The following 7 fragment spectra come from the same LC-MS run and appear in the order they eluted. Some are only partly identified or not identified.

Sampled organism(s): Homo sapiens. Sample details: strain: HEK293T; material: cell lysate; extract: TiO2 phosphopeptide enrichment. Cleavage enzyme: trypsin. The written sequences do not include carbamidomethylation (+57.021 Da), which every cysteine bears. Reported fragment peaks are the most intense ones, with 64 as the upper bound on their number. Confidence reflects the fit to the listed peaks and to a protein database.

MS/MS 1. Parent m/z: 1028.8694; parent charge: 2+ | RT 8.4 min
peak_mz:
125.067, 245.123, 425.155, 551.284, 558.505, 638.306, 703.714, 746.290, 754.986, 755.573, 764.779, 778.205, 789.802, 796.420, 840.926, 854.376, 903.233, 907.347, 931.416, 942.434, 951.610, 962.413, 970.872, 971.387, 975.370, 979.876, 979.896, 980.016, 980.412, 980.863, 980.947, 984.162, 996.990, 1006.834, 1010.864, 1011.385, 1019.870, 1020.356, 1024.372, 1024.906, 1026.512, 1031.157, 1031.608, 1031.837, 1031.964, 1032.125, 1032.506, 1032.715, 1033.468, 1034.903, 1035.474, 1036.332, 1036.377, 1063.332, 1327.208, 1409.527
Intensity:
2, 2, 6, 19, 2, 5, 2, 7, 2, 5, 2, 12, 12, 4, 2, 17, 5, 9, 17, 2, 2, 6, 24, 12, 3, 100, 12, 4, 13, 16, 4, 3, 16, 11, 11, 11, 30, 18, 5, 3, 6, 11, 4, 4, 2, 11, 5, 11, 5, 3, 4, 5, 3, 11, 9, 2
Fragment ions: none made
Ranked matches: unidentified

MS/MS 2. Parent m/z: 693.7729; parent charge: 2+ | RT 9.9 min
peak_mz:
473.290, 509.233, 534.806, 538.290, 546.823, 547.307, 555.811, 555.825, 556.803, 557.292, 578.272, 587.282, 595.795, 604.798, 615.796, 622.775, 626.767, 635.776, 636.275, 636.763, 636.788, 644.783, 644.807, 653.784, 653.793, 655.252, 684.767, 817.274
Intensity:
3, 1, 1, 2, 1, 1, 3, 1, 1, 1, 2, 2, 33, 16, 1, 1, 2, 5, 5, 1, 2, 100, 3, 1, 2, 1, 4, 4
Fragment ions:
- b6-H3PO4, 817.274
- p-H3PO4++, 644.783
- p-H2O++, 684.767
Ranked matches:
1. S[Phospho]RS[Phospho]RTS[Phospho]PVTR [unlikely, 30%]
2. S[Phospho]RSRT[Phospho]S[Phospho]PVTR [unlikely, 10%]
3. SRS[Phospho]RT[Phospho]S[Phospho]PVTR [unlikely, 5%]
4. something unlisted [possible, 55%]

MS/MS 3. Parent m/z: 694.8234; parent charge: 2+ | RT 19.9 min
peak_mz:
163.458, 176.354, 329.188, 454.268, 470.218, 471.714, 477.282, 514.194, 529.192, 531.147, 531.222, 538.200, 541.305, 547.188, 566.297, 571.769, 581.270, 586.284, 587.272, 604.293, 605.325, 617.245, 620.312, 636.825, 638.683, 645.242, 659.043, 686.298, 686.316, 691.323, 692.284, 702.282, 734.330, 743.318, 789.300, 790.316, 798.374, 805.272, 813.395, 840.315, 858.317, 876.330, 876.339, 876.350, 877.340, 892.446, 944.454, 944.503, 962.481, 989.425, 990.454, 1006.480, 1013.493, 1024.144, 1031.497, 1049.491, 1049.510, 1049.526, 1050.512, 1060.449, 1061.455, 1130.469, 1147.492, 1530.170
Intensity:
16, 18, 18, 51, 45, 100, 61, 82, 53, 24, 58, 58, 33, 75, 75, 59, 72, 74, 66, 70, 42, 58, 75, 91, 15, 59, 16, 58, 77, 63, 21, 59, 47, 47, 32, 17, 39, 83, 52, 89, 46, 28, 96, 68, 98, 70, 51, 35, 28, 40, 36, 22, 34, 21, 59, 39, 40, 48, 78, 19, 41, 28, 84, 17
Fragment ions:
- y4, 514.194
- y6 +ST, 702.282
- y7 +S, 789.300
- y8 +S, 876.339
- y9 +L, 989.425
- y10 +A, 1060.449
- y11 +S, 1147.492
- b3 +LQS, 329.188
- y6-H3PO4, 604.293
- y7-H3PO4, 691.323
- y8-H2O, 858.317
- y10-H3PO4, 962.481
- y11-H3PO4, 1049.510
- y11-NH3, 1130.469
- b10-H3PO4, 944.454
- p-NH3++, 686.298
- y8 M+1, 877.340
Ranked matches:
1. LQSALSSSTS[Phospho]AEK [likely, 70%]
2. LQSALSSS[Phospho]TSAEK [unlikely, 15%]
3. LQSALSSST[Phospho]SAEK [unlikely, 10%]

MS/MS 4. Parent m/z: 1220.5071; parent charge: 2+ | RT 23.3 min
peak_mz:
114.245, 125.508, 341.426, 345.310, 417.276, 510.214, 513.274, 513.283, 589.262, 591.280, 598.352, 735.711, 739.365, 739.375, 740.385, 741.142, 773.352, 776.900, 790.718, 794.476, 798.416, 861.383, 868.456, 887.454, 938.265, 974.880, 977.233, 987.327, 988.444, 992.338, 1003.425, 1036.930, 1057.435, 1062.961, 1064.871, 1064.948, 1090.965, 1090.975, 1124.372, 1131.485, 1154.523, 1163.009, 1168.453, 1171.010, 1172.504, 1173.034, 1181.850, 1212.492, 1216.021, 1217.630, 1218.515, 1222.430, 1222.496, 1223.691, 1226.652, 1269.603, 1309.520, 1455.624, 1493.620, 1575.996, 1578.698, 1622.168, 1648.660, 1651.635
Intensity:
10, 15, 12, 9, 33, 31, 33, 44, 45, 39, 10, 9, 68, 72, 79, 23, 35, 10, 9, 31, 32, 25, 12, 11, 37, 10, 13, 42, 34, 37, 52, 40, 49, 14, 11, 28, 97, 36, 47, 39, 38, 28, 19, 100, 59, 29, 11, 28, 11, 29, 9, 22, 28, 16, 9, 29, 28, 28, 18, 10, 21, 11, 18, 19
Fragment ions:
- y5, 513.274
- y7 +PE, 739.375
- y16, 1648.660
- y22++, 1090.965
- b5, 510.214
- b10, 1003.425
- b12 +GA, 1131.485
- b13 +S, 1218.515
- b6-H2O, 589.262
- b8-H2O, 773.352
- p-H3PO4++, 1171.010
Ranked matches:
1. EEGPPPPSPDGASS[Phospho]DAEPEPPSGR picked at isotope +1 [possible, 60%]
2. EEGPPPPSPDGAS[Phospho]SDAEPEPPSGR picked at isotope +1 [unlikely, 5%]
3. something unlisted [unlikely, 35%]

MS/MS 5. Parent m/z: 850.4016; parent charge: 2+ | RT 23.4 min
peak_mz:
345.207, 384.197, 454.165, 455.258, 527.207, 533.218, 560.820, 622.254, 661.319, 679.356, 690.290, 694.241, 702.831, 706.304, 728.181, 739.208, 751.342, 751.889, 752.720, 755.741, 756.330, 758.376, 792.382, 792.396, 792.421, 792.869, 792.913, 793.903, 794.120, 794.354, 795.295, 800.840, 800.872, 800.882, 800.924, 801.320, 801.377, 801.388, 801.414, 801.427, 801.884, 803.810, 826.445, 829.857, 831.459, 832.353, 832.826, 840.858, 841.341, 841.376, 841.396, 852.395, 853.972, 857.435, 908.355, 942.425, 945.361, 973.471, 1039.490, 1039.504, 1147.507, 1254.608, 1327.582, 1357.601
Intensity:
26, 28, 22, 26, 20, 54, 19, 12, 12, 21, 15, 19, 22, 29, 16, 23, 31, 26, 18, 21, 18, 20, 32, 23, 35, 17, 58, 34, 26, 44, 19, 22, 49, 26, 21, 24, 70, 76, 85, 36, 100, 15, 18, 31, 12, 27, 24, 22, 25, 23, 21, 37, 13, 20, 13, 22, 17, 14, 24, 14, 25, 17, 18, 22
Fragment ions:
- y3 +PTK, 345.207
- y6 +S[Phospho]PF, 756.330
- y8 +VS, 942.425
- y9 +P, 1039.490
- y11 +SK, 1254.608
- b5, 533.218
- b6 +K, 661.319
- b7 +P, 758.376
- b8 +V, 857.435
- p-H3PO4++, 801.414
- p-H2O++, 841.396
Ranked matches:
1. DTTQSKPVSS[Phospho]PFPTK [likely, 80%]
2. DTTQSKPVS[Phospho]SPFPTK [unlikely, 10%]

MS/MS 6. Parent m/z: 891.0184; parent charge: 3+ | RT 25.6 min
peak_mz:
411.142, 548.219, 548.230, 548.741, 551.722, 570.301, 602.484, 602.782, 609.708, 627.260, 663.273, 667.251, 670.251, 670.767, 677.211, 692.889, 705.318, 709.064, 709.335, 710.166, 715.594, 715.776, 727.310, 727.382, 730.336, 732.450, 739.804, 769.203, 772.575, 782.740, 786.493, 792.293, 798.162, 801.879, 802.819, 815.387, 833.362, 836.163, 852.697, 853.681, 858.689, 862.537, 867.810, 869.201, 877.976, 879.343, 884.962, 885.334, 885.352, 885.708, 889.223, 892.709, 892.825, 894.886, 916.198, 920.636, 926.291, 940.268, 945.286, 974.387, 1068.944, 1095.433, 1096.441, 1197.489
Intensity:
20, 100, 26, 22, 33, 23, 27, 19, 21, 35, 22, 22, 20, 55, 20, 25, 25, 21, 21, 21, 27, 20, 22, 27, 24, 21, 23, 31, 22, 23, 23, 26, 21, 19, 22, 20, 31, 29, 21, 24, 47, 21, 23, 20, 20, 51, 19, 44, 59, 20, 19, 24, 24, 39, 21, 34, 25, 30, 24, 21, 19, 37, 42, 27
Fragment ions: none made
Ranked matches: not identified

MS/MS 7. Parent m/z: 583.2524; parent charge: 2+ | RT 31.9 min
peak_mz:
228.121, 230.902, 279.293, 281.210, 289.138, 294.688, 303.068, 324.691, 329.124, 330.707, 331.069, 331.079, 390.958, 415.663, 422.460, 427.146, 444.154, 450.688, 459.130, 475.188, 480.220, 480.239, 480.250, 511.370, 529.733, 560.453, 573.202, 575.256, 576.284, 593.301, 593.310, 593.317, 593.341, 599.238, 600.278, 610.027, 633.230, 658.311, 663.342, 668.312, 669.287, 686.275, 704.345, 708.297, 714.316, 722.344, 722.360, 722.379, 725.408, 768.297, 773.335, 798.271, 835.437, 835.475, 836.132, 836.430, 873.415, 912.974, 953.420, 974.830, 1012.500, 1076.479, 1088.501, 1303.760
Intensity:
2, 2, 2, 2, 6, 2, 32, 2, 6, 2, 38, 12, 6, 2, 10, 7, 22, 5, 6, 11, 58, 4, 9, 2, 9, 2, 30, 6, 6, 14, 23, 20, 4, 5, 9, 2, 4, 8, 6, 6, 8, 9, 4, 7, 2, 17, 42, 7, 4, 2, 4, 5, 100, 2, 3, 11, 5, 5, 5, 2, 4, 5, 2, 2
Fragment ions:
- y4, 480.220
- y5 +I, 593.310
- y6 +E, 722.344
- y7 +L, 835.437
- b2 +SY[Phospho], 331.069
- b3 +L, 444.154
- b4 +E, 573.202
- b5 +I, 686.275
- y2-NH3, 289.138
- y5-NH3, 576.284
- y6-H2O, 704.345
- a2, 303.068
Ranked matches:
1. SY[Phospho]LEISSMR [probable, 95%]
Intensity explained: 52% | Backbone bonds with an ion: 4 of 8